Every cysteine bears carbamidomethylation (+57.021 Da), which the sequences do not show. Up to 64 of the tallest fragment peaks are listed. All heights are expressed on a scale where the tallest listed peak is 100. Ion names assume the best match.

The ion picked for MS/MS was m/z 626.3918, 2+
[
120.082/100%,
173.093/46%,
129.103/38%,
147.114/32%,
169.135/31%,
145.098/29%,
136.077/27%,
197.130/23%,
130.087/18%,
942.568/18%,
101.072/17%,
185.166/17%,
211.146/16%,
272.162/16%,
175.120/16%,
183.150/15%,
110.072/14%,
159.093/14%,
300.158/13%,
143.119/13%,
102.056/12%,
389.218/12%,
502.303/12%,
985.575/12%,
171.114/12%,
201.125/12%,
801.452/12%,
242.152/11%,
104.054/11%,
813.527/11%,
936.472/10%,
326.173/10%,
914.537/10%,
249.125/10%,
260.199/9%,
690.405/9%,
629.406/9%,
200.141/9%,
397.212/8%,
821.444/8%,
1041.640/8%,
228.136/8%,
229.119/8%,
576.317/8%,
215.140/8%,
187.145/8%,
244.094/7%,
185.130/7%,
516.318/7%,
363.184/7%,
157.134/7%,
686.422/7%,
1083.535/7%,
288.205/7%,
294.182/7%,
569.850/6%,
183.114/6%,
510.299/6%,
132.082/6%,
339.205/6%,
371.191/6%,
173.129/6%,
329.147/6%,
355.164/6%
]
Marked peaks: 147.11 (y1), 260.20 (y2), 516.32 (y4), 629.41 (y5), 813.53 (y7), 942.57 (y8), 1041.64 (y9), 569.85 (y10++), 211.15 (b2), 510.30 (b5), 129.10 (y1-H2O), 130.09 (y1-NH3), 183.15 (a2), 101.07 (imm(Q)), 102.06 (imm(E))
Matches:
#1 LPVEALIQQIK - very high, 99%
Modifications: none
Molecular formula: C58H102N14O16
Calculated monoisotopic mass: 1250.7598 Da
Error: +7.4 ppm
Matched intensity: 25%
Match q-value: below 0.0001
From protein: Ecm29p (ECM29, A0A1D8PKU7)
Species: Candida albicans
Precursor neutral mass: 1250.769 Da
Order not shown by the fragments: none

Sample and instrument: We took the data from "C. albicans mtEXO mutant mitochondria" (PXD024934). The material is from Candida albicans. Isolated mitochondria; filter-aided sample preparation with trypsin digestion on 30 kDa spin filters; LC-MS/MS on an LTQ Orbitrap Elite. Sample conditions: material: isolated mitochondria; extract: FASP trypsin digest. Enzyme: trypsin. These are HCD spectra acquired on LTQ Orbitrap Elite.